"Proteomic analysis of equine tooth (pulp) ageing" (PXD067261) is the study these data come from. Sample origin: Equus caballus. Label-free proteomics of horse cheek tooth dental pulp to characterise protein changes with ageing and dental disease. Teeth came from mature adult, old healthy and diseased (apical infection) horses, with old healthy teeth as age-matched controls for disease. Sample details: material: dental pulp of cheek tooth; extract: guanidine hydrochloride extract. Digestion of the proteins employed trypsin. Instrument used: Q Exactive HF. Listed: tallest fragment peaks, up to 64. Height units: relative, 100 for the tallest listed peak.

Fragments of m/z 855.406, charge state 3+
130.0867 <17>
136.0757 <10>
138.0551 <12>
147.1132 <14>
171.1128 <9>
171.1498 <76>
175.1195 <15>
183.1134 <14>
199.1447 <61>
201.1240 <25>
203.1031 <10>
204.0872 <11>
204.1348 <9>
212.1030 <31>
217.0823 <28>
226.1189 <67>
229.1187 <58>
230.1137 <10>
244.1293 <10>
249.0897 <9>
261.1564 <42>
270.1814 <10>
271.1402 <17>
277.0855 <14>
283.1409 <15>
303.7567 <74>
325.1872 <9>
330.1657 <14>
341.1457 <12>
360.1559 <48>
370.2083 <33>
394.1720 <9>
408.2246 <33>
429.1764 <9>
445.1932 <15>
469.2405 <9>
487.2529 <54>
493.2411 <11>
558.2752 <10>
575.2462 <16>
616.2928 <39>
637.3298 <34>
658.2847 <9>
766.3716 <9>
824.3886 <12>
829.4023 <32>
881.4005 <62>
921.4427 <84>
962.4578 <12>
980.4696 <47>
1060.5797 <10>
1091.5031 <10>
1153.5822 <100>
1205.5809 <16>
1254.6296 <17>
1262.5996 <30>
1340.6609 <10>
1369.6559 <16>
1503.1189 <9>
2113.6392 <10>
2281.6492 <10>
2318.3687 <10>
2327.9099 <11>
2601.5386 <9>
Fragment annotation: a2 = 171.1498, y7 = 881.4005, b2 = 199.1447, PFD internal = 360.1559, y8 = 980.4696, y2 = 261.1564, y5 = 637.3298, y3 = 408.2246, b4 = 370.2083, y11 = 1262.5996, y1-NH3 = 130.0867, VGN internal = 271.1402, PFDSQ internal = 575.2462, y10 = 1205.5809, VDET internal = 445.1932, QGP internal = 283.1409, y1 = 147.1132, y8-H2O = 962.4578, y2-NH3 = 244.1293, y9-NH3 = 1091.5031, PQV internal = 325.1872, y6 = 766.3716
Interpretation: VVGNPFDSQTEQGPQVDETQFNK
Match probability: 99%
Modified residues: none; Chemical formula: C110H166N30O41; Matched intensity: 40%; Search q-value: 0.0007; Observed mass: 2563.196 Da
Likely interfering peptide: LDIDTPNINVEGPEGK [z=2] - y2 = 204.1348, b2 = 229.1187, y5 = 487.2529, b5 = 558.2752, y6 = 616.2928, y8 = 829.4023, y11 = 1153.5822, y12 = 1254.6296, y13 = 1369.6559